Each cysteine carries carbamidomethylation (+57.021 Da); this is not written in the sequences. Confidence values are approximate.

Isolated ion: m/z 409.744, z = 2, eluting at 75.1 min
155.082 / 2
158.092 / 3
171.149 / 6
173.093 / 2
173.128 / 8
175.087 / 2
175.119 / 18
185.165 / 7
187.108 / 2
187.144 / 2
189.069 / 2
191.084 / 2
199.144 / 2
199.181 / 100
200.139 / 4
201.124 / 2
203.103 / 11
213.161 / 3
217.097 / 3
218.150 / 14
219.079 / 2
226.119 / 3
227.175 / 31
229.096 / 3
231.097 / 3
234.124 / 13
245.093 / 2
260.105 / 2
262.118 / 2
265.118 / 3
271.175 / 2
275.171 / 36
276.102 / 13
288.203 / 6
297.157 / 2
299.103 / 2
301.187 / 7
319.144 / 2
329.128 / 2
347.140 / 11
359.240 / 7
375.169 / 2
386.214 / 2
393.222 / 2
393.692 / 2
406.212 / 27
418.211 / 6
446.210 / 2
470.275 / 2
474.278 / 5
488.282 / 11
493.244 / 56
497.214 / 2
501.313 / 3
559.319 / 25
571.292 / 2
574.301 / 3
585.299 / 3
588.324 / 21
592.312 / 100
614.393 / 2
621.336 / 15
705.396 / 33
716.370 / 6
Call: LLVSMGAK - secure
Elemental formula: C36H67N9O10S | Monoisotopic mass: 817.4732 Da | Matched intensity: 67% | Neutral mass: 817.473 Da | Residues the ladder does not order: A7-K8
Ion assignments:
155.082 / 2 (unassigned)
158.092 / 3 (unassigned)
171.149 / 6 (unassigned)
173.093 / 2 (unassigned)
173.128 / 8 (unassigned)
175.087 / 2 (unassigned)
175.119 / 18 (unassigned)
185.165 / 7 (internal-LV-CO)
187.108 / 2 (internal-VS)
187.144 / 2 (unassigned)
189.069 / 2 (internal-MG)
191.084 / 2 (internal-SM-CO)
199.144 / 2 (unassigned)
199.181 / 100 (a2+)
200.139 / 4 (y2-H2O+)
201.124 / 2 (y2-NH3+)
203.103 / 11 (unassigned)
213.161 / 3 (internal-LV)
217.097 / 3 (unassigned)
218.150 / 14 (y2+)
219.079 / 2 (internal-SM)
226.119 / 3 (unassigned)
227.175 / 31 (b2+)
229.096 / 3 (unassigned)
231.097 / 3 (unassigned)
234.124 / 13 (unassigned)
245.093 / 2 (unassigned)
260.105 / 2 (internal-MGA)
262.118 / 2 (unassigned)
265.118 / 3 (unassigned)
271.175 / 2 (unassigned)
275.171 / 36 (y3+)
276.102 / 13 (internal-SMG)
288.203 / 6 (unassigned)
297.157 / 2 (unassigned)
299.103 / 2 (unassigned)
301.187 / 7 (unassigned)
319.144 / 2 (unassigned)
329.128 / 2 (unassigned)
347.140 / 11 (internal-SMGA)
359.240 / 7 (unassigned)
375.169 / 2 (internal-VSMG)
386.214 / 2 (unassigned)
393.222 / 2 (unassigned)
393.692 / 2 (unassigned)
406.212 / 27 (y4+)
418.211 / 6 (unassigned)
446.210 / 2 (unassigned)
470.275 / 2 (unassigned)
474.278 / 5 (unassigned)
488.282 / 11 (unassigned)
493.244 / 56 (y5+)
497.214 / 2 (unassigned)
501.313 / 3 (unassigned)
559.319 / 25 (unassigned)
571.292 / 2 (unassigned)
574.301 / 3 (y6-H2O+)
585.299 / 3 (unassigned)
588.324 / 21 (unassigned)
592.312 / 100 (y6+)
614.393 / 2 (unassigned)
621.336 / 15 (unassigned)
705.396 / 33 (y7+)
716.370 / 6 (unassigned)

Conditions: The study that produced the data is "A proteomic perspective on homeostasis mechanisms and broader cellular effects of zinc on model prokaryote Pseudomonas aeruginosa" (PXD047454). The sample material stems from Pseudomonas aeruginosa PAO1. The sample: material: cells; medium: M9 minimal medium; time: 16 h (mid-log phase). Protease used: trypsin. Analysis was carried out on Q Exactive.